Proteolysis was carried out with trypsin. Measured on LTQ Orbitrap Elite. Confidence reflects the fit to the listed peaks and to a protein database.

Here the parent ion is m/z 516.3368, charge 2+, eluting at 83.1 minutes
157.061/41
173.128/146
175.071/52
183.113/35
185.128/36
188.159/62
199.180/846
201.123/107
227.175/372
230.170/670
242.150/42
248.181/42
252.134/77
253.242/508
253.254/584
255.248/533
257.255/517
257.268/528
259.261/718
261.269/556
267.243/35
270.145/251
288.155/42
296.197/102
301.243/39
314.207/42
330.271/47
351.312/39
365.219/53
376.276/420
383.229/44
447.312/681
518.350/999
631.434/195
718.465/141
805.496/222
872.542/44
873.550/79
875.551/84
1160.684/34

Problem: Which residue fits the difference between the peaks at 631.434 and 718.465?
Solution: The spacing comes out at 87.031. That corresponds to serine (S), residue mass 87.032.

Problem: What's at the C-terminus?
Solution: K, lysine.

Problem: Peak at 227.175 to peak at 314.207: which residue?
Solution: Observed 87.032, residue mass 87.032, matched to serine (S).

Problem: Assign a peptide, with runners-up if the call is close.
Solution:
1. LLSSIAAK[TMT6plex] - 99%

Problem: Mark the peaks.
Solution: {"y3+": 518.350, "a2+": 199.180, "y2+": 447.312, "tag ion": 230.170, "y1+": 376.276, "b2+": 227.175, "internal-LSS-H2O": 270.145, "y6+": 805.496, "y4+": 631.434, "internal-LS-CO": 173.128, "y5+": 718.465, "internal-LS": 201.123, "b3-H2O+": 296.197, "internal-SS": 175.071, "b4-H2O+": 383.229, "internal-LSS": 288.155, "b3+": 314.207, "internal-SS-H2O": 157.061, "internal-IA": 185.128, "internal-LS-H2O": 183.113}

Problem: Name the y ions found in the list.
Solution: y1, y2, y3, y4, y5 and y6.

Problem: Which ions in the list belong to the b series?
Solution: b2 and b3.

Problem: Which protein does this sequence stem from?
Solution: Dolichyl-diphosphooligosaccharide--protein glycosyltransferase subunit 2 (MGAL_10B046486, A0A8B6DX16), residues 619 to 626.